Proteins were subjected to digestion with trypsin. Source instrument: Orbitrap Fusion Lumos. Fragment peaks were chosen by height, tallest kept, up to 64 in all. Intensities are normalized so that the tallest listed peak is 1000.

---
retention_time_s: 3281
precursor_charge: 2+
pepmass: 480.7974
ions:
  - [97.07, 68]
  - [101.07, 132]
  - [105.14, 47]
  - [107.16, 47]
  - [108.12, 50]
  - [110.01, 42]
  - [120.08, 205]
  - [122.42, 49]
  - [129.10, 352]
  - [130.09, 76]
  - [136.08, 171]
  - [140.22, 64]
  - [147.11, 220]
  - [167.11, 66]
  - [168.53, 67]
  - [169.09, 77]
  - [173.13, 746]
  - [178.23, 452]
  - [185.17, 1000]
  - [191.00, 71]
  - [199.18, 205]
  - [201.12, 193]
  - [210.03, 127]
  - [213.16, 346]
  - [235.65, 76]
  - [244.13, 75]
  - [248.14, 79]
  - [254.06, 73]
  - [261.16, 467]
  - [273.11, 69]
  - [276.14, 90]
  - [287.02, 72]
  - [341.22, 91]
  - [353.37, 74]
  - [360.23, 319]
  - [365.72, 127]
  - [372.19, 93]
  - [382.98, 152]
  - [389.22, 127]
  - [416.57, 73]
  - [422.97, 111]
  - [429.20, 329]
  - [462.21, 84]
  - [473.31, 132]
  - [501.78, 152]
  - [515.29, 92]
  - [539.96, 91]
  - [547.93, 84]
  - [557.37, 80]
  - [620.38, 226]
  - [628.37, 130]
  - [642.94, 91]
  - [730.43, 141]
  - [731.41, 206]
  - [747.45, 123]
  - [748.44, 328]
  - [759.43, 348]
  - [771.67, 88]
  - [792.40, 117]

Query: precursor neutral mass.
A neutral mass of 959.580 Da follows from (m/z − 1.00728) × 2.

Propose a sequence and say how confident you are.
LVQFLVNK (confidence 99%)

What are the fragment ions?
101.07 = imm Q, 120.08 = imm F, 129.10 = y(1)-H2O, 130.09 = y(1)-NH3, 147.11 = y(1), 185.17 = a(2), 213.16 = b(2), 244.13 = y(2)-NH3, 261.16 = y(2), 341.22 = b(3), 360.23 = y(3), 389.22 = internal QFL, 473.31 = y(4), 620.38 = y(5), 731.41 = y(6)-NH3, 748.44 = y(6)